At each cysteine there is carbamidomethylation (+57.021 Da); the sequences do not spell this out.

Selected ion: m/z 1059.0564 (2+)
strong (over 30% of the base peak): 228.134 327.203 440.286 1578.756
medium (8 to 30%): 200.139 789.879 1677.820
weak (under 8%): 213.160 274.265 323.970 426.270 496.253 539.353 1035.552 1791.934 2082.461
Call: NIVIVPGCQTPTELVSAYR
Confidence in the match: good, 90%
Modified residues: only the fixed ones
Elemental formula: C93H153N25O29S
Monoisotopic mass: 2116.0987 Da
Precursor error: -0.2 ppm
Intensity explained: 92%
Bond coverage: 6 of 18
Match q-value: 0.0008
Source protein: 2-dehydro-3-deoxyphosphogluconate aldolase (THAPSDRAFT_38807, B8CGI1)
Protein positions: 77-95
Neutral mass: 2116.098 Da
Order not shown by the fragments: N1-I2, P6-T10, P11-V15, S16-R19
Matched peaks: [(200.139, "a2"), (213.160, "int(IV)"), (228.134, "b2"), (327.203, "b3"), (440.286, "b4"), (496.253, "y4"), (539.353, "b5"), (789.879, "y14++"), (1035.552, "y9"), (1578.756, "y14"), (1677.820, "y15")]

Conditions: Sample details: organism: Thalassiosira pseudonana; strain: CCMP1335; material: whole cells; treatment: zinc added (no cobalt); time: log phase; medium: EDTA-buffered trace metal seawater medium. The proteins were cleaved with trypsin. Instrument | Q Exactive.